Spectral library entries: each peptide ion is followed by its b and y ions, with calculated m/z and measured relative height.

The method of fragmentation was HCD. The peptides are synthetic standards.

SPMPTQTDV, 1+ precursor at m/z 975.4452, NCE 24
462.22; 0.04 y4
514.23; 0.05 b5
642.29; 0.26 b6
660.32; 1.00 y6
743.34; 0.14 b7
791.36; 0.21 y7
858.37; 0.20 b8
888.41; 0.04 y8

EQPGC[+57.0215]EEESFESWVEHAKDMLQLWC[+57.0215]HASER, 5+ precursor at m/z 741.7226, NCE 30
175.12; 0.16 y1
258.11; 0.67 b2
300.15; 0.11 y5^2+
380.16; 0.10 y6^2+
391.19; 0.08 y3
412.18; 0.05 b4
462.23; 0.17 y4
473.20; 0.14 y7^2+
529.75; 0.06 y8^2+
572.21; 0.05 b5
593.77; 0.05 y9^2+
599.29; 0.28 y5
627.97; 0.12 y15^3+
650.32; 0.10 y10^2+
670.98; 0.13 y16^3+
701.26; 0.14 b6
704.00; 0.29 y17^3+
715.84; 0.16 y11^2+
759.32; 0.32 y6
766.03; 0.27 y18^3+
773.35; 0.06 y12^2+
795.04; 1.00 y19^3+
830.30; 0.12 b7
837.40; 0.14 y13^2+
838.05; 0.66 y20^3+
872.92; 0.13 y14^2+
887.08; 0.23 y21^3+
916.09; 0.36 y22^3+
941.45; 0.11 y15^2+
945.40; 0.28 y7
959.10; 0.11 y23^3+
1005.97; 0.09 y16^2+
1055.50; 0.11 y17^2+
1058.48; 0.13 y8

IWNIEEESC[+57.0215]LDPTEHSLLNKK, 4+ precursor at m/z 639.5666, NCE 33
147.11; 0.21 y1
275.21; 0.06 y2
300.17; 0.22 b2
389.25; 0.07 y3
389.56; 0.03 y10^3+
414.21; 0.41 b3
420.26; 0.05 y7^2+
484.78; 0.03 y8^2+
502.33; 0.06 y4
527.30; 0.13 b4
535.30; 0.08 y9^2+
583.83; 1.00 y10^2+
615.42; 0.04 y5
641.34; 0.47 y11^2+
656.34; 0.10 b5
697.89; 0.20 y12^2+
702.45; 0.12 y6
777.90; 0.16 y13^2+
785.38; 0.09 b6
821.42; 0.28 y14^2+
839.51; 0.11 y7
885.94; 0.06 y15^2+
914.43; 0.06 b7
950.46; 0.03 y16^2+
968.55; 0.05 y8
1069.60; 0.05 y9
1166.65; 0.22 y10
1281.68; 0.05 y11

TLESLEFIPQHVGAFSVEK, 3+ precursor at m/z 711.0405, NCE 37
147.11; 0.19 y1
215.14; 1.00 b2
276.16; 0.16 y2
344.18; 0.15 b3
375.22; 0.08 y3
431.21; 0.11 b4
462.26; 0.30 y4
487.26; 0.20 y9^2+
544.30; 0.03 b5
551.29; 0.04 y10^2+
599.81; 0.43 y11^2+
609.32; 0.12 y5
656.36; 0.07 y12^2+
673.34; 0.03 b6
680.36; 0.09 y6
737.38; 0.70 y7
836.45; 0.27 y8
973.51; 0.39 y9
1101.57; 0.04 y10
1198.62; 0.81 y11
1311.71; 0.04 y12

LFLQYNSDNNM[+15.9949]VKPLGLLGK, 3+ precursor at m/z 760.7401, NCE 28
147.11; 0.03 y1
204.13; 0.13 y2
261.16; 1.00 b2
317.22; 0.09 y3
349.23; 0.01 y7^2+
374.24; 0.20 b3
413.28; 0.01 y8^2+
430.30; 0.02 y4
487.32; 0.06 y5
502.30; 0.09 b4
536.33; 0.01 y10^2+
593.35; 0.02 y11^2+
600.41; 0.01 y6
650.38; 0.10 y12^2+
665.37; 0.04 b5
697.46; 0.25 y7
707.89; 0.08 y13^2+
751.41; 0.23 y14^2+
779.41; 0.01 b6
808.43; 0.46 y15^2+
825.56; 0.07 y8
889.96; 0.88 y16^2+
924.62; 0.03 y9
953.99; 0.31 y17^2+
1010.53; 0.32 y18^2+
1071.66; 0.01 y10
1084.06; 0.02 y19^2+
1185.70; 0.01 y11
1414.77; 0.01 y13
1501.80; 0.01 y14

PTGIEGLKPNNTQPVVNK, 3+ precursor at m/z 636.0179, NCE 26
147.11; 0.05 y1
199.11; 0.29 b2
256.13; 0.10 b3
261.16; 0.17 y2
278.68; 0.01 y5^2+
360.22; 0.09 y3
369.21; 0.17 b4
498.26; 0.12 b5
555.80; 0.19 y10^2+
556.35; 0.28 y5
611.82; 0.02 b12^2+
619.85; 0.07 y11^2+
668.36; 0.10 b7
675.85; 0.10 b13^2+
684.40; 0.02 y6
704.90; 0.29 y13^2+
724.38; 0.01 b14^2+
769.42; 0.56 y14^2+
773.91; 0.07 b15^2+
785.45; 0.03 y7
796.46; 0.07 b8
823.45; 0.03 b16^2+
825.96; 0.11 y15^2+
854.47; 1.00 y16^2+
880.47; 0.02 b17^2+
899.49; 0.03 y8
905.00; 0.54 y17^2+
1110.59; 0.18 y10
1350.70; 0.03 b13

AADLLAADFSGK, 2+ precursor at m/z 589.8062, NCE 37
143.08; 0.29 b2
147.11; 0.04 y1
204.13; 0.15 y2
258.11; 1.00 b3
291.17; 0.31 y3
371.19; 0.18 b4
438.23; 0.27 y4
484.28; 0.03 b5
553.26; 0.13 y5
555.31; 0.01 b6
624.30; 0.19 y6
695.34; 0.40 y7
808.42; 0.19 y8
921.50; 0.03 y9
1036.53; 0.03 y10
1107.57; 0.01 y11

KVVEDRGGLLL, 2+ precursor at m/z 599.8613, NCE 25
132.10; 0.15 y1
228.17; 0.10 b2
245.19; 0.15 y2
477.77; 0.22 b9^2+
534.31; 0.86 b10^2+
571.31; 0.16 b5
743.44; 0.15 y7
872.48; 0.21 y8
971.55; 1.00 y9
1070.62; 0.44 y10

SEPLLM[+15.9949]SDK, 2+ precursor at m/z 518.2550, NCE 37
147.11; 0.17 y1
217.08; 0.52 b2
262.14; 0.11 y2
314.13; 0.03 b3
349.17; 0.39 y3
361.69; 0.01 y6^2+
410.22; 0.73 y7^2+
427.22; 0.01 b4
496.21; 0.40 y4
609.29; 1.00 y5
722.38; 0.68 y6
819.43; 0.57 y7

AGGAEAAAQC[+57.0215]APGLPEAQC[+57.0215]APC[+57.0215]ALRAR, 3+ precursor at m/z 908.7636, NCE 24
129.07; 0.02 b2
175.12; 0.03 y1
186.09; 0.06 b3
257.12; 0.11 b4
258.17; 0.01 y4^2+
386.17; 0.21 b5
422.23; 0.10 y7^2+
457.20; 0.28 b6
457.75; 0.04 y8^2+
528.24; 0.35 b7
537.77; 0.02 y9^2+
599.28; 0.25 b8
601.80; 0.04 y10^2+
637.32; 0.05 y11^2+
727.34; 0.15 b9
750.36; 0.39 y13^2+
806.91; 0.02 y14^2+
835.42; 0.07 y15^2+
883.94; 1.00 y16^2+
887.37; 0.15 b10
919.46; 0.60 y17^2+
958.40; 0.15 b11
999.48; 0.83 y18^2+
1063.51; 0.72 y19^2+
1099.02; 0.96 y20^2+
1134.54; 0.61 y21^2+
1170.06; 0.35 y22^2+
1225.56; 0.06 b14
1234.58; 0.08 y23^2+

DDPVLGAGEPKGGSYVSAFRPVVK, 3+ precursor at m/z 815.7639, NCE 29
147.11; 0.07 y1
231.06; 0.05 b2
246.18; 0.03 y2
328.11; 0.56 b3
427.18; 0.45 b4
442.30; 0.06 y4
452.27; 0.03 y8^2+
501.81; 0.02 y9^2+
540.27; 0.18 b5
540.27; 0.18 b11^2+
583.34; 0.01 y10^2+
597.29; 0.09 b6
597.29; 0.09 b13^2+
598.40; 0.03 y5
626.86; 0.01 y11^2+
668.33; 0.07 b7
683.88; 0.02 y13^2+
722.34; 0.01 b15^2+
725.35; 0.01 b8
745.47; 0.06 y6
747.92; 0.03 y14^2+
771.88; 0.01 b16^2+
796.45; 0.58 y15^2+
854.39; 0.03 b9
860.97; 0.03 y16^2+
889.48; 0.30 y17^2+
903.54; 0.26 y8
925.00; 0.18 y18^2+
951.44; 0.01 b10
953.51; 1.00 y19^2+
1002.61; 0.07 y9
1010.05; 0.60 y20^2+
1059.59; 0.09 y21^2+
1100.56; 0.01 b22^2+
1108.12; 0.05 y22^2+
1150.09; 0.02 b23^2+
1165.67; 0.03 y10
1252.70; 0.02 y11
1280.61; 0.01 b14
1309.73; 0.03 y12
1366.75; 0.09 y13
1443.68; 0.01 b15
1591.90; 0.04 y15

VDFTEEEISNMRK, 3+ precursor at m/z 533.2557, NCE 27
147.11; 0.06 y1
215.10; 0.30 b2
303.21; 0.02 y2
362.17; 0.02 b3
374.71; 0.02 y6^2+
434.25; 0.01 y3
503.75; 0.06 y8^2+
548.30; 0.05 y4
568.27; 0.15 y9^2+
618.80; 0.52 y10^2+
635.33; 0.23 y5
692.33; 1.00 y11^2+
748.41; 0.12 y6
749.85; 0.85 y12^2+
877.46; 0.09 y7
1006.50; 0.10 y8
1135.54; 0.05 y9
1236.59; 0.02 y10